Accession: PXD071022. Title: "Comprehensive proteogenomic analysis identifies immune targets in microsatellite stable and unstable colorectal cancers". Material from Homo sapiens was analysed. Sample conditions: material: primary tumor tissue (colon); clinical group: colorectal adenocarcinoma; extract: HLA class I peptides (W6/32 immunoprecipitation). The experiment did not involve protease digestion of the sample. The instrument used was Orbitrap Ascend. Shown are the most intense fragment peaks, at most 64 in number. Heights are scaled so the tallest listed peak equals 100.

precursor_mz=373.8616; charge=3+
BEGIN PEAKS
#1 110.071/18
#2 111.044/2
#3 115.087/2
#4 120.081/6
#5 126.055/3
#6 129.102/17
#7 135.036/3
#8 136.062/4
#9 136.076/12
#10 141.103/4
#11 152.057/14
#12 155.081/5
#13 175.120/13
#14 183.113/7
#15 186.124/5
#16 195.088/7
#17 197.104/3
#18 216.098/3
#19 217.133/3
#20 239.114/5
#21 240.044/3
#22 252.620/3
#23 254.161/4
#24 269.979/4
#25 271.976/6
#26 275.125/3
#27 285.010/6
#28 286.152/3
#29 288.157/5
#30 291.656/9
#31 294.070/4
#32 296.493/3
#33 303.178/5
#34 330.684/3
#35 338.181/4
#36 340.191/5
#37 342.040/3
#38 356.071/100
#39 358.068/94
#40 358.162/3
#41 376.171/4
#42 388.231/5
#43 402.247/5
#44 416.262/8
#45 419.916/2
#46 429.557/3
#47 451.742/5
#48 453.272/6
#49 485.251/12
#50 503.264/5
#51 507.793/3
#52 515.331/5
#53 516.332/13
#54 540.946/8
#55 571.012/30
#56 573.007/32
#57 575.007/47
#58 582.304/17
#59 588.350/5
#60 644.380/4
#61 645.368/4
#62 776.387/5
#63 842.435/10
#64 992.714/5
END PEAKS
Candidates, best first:
#1 NTKGHPFYR: 0.99
PTMs: none; Monoisotopic mass: 1118.5621 Da; Error: +0.8 ppm; Bond coverage: 7 of 8; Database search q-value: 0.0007; Order not fixed by the main ion series: G4-H5
Fragment annotation:
110.071  Imm-H
120.081  Imm-F
136.076  Imm-Y
175.120  y1
216.098  b2
291.656  y4++
338.181  y2
485.251  y3
503.264  y8++
582.304  y4
776.387  y6